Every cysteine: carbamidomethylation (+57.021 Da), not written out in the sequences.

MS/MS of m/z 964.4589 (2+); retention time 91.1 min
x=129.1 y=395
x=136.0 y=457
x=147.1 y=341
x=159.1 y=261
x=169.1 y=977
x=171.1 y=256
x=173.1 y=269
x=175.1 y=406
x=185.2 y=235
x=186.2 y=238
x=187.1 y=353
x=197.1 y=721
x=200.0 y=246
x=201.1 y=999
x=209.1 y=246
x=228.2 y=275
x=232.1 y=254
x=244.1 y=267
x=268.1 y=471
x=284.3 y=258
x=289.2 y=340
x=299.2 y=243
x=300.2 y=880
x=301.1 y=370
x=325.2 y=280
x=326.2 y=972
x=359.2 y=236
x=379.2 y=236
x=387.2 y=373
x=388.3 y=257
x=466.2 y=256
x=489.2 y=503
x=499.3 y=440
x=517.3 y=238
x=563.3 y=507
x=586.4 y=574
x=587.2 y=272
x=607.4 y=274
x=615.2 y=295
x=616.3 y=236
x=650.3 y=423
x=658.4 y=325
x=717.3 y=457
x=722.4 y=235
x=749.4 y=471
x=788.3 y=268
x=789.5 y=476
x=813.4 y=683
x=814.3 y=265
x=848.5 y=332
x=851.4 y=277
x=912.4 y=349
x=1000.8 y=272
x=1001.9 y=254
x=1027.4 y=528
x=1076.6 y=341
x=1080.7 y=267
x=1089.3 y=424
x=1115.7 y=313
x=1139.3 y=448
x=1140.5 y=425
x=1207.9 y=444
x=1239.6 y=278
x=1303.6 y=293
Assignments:
mz,ion
175.1,y1
232.1,y2
466.2,y4
563.3,y5
650.3,y6
813.4,y7
912.4,y8
1027.4,y9
1140.5,y10
1303.6,y11
187.1,b2
300.2,b3
788.3,b7
1115.7,b10
169.1,b2-H2O
607.4,b6-H2O
159.1,a2
379.2,y3 or b4-H2O
136.0,imm(Y)
814.3,y7 M+1
Best candidate: EGLPVEYLDVYSPSM[+15.9949]GR
Est. probability: 99%
Mods: oxidation on M15
Molecular formula: C85H130N20O29S
Error: -0.0 ppm
Share of listed intensity explained: 34%
Bond coverage: 12 of 16
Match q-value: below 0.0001
Source protein: Secreted antigen 85-A FbpA (fbpA, I7GAR2)
Location: 46-62
Organism: Mycolicibacterium smegmatis
Precursor neutral mass: 1926.903 Da
Order not fixed by the main ion series: E1-G2, P4-E6, S14-M15

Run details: This sample is of Mycolicibacterium smegmatis origin. The sample: material: whole cells; medium: Middlebrook 7H9; time: mid-exponential phase (OD600 0.8); genotype: nagA deletion mutant. Digestion was done with trypsin. Tandem mass spectra were obtained on Orbitrap Fusion. Fragment masses are of low resolution, good to about 0.5 m/z.